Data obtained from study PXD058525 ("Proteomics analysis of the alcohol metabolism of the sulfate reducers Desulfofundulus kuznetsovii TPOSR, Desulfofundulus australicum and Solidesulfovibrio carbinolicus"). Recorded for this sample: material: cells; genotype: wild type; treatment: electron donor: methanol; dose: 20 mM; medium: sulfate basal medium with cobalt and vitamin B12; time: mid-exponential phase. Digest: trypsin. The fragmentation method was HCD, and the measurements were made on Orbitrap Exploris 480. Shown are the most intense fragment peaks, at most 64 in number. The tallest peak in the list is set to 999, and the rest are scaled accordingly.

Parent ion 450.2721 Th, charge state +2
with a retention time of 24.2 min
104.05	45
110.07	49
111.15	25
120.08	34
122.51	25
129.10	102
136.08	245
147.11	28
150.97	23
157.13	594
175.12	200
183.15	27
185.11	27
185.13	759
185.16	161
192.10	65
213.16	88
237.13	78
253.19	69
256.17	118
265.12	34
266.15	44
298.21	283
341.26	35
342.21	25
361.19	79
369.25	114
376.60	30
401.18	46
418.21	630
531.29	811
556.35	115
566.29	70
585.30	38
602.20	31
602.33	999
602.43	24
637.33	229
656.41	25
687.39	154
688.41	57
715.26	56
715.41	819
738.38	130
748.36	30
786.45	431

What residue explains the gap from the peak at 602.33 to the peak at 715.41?
It works out to 113.08, which fits leucine or isoleucine (L/I) (residue mass 113.08).

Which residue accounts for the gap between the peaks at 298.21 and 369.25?
A residue mass of 71.04, that of alanine (A), matches the observed gap of 71.04.

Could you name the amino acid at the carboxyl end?
Arginine (R)

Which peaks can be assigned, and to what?
y(1) +R 175.12
y(3) +GE 361.19
y(4) +G 418.21
y(5) +L 531.29
y(5)++ 266.15
y(6) +A 602.33
y(7) +L 715.41
y(8) +A 786.45
b(2) +LA 185.13
b(3) +L 298.21
b(4) +A 369.25
y(4)-NH3 401.18
y(6)-NH3 585.30
a(2) 157.13
int ALA 256.17

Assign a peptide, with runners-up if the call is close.
LALALGGER (confidence 0.99)

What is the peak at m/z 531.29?
m/z 531.29 is assigned as y(5), that is, the last 5 residues (LGGER), charge 1+.

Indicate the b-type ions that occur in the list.
b2, b3 and b4.

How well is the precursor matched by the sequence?
The calculated m/z is 450.2691, so the error is +6.7 ppm.

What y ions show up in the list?
y1, y3, y4, y5, y6, y7 and y8.